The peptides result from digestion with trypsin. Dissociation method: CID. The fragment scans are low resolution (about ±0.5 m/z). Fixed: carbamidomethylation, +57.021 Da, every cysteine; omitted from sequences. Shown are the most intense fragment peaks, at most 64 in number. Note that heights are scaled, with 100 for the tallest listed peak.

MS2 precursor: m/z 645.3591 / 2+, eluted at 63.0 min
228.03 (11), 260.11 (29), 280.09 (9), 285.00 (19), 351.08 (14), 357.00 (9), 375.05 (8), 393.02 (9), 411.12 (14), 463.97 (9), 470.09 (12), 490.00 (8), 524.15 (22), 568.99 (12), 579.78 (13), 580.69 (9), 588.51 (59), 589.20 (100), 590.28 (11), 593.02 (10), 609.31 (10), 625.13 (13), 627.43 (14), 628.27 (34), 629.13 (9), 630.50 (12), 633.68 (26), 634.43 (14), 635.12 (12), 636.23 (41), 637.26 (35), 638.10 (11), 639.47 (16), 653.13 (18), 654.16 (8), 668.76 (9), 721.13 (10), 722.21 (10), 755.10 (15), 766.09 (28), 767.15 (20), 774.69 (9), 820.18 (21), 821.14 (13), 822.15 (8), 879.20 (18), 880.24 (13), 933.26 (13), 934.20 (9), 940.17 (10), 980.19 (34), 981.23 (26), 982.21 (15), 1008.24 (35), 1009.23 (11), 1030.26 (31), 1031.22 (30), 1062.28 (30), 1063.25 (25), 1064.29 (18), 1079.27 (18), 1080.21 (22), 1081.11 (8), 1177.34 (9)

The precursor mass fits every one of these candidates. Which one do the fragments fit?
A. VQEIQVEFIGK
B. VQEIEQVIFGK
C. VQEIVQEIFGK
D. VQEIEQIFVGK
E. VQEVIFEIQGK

The peptide is VQEIVQEIFGK (C).

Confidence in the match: almost certain, 99%
Peaks accounted for:
636.23 precursor-18(2+)
1062.28 y9
1063.25 y9 iso1
351.08 y3
470.09 b4
228.03 b2
357.00 b3